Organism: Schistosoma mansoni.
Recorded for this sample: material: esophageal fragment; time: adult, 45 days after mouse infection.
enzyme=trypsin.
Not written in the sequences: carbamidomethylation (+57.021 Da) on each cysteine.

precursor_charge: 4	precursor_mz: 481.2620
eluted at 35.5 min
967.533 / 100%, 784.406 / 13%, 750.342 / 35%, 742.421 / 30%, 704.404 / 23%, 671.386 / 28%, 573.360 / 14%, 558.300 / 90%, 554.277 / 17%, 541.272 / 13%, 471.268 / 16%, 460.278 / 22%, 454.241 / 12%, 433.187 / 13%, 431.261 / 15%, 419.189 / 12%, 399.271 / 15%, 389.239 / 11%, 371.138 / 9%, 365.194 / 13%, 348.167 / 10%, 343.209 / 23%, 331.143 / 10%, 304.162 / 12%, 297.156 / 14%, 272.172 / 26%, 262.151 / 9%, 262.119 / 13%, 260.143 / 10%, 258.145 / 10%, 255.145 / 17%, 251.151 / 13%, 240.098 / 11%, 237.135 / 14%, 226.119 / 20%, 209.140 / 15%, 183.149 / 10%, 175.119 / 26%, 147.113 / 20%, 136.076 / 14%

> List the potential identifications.
1. FNIHVESKPQAISQAPR	99%

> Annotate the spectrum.
y9+ (967.53); y5+ (558.30); y7+ (742.42); y6+ (671.39); y2+ (272.17); y1+ (175.12); y3+ (343.21); int. PQ (226.12); y2-NH3+ (255.15); y4+ (471.27); int. HV-CO (209.14); int. PQA (297.16); int. HV (237.14); int. NIH (365.19); y5-NH3+ (541.27); int. IH (251.15); b2+ (262.12); y4-NH3+ (454.24)

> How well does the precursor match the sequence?
Taking 481.2615 as the calculated m/z, the error equals +1.0 ppm.

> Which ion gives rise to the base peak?
The ion observed at m/z 967.533 is y9+. It represents the last 9 residues (PQAISQAPR), charge 1+.

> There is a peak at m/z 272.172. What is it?
m/z 272.172 is assigned as y2+, that is, the last 2 residues (PR), charge 1+.